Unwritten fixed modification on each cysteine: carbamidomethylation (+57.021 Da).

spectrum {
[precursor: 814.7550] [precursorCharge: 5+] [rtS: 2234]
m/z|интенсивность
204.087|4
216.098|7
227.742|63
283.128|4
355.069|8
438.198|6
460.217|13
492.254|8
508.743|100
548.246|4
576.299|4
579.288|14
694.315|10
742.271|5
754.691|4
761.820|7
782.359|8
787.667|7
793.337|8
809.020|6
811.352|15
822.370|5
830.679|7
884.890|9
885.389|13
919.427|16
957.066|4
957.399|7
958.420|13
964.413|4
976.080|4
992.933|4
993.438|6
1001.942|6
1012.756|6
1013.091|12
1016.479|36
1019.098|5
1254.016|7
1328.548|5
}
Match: DNSGSHGSPTSGMLHGVFFSCNTEFNTGQPPQDSPYGR
Conf.: fairly high, 90%
Chemical formula: C172H249N51O61S2
Calculated monoisotopic mass: 4068.7391 Da
Precursor error: -0.1 ppm
Intensity explained: 71%
Cleavages seen: 17 of 37
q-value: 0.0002
Stretches of unproven order: D1-S8, P9-L14, H15-G16, C21-T23, F25-T27, P35-R38
Assignments:
- int. NT, 216.10
- int. PPQD, 438.20
- y8++, 460.22
- y4+, 492.25
- y9++, 508.74
- y5+, 579.29
- y6+, 694.32
- b8+, 742.27
- b16++, 761.82
- y14++, 782.36
- b23+++, 793.34
- b17++, 811.35
- y7+, 822.37
- b18++, 884.89
- b18++ M+1, 885.39
- y8+, 919.43
- b27+++, 957.07
- b27+++ M+1, 957.40
- b19++, 958.42
- b28+++, 976.08
- b20-H2O++, 992.93
- b20-NH3++, 993.44
- b20++, 1001.94
- y9+, 1016.48
- b24++, 1254.02
- b14+, 1328.55

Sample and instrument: Proteolysis: trypsin. The method of fragmentation was HCD.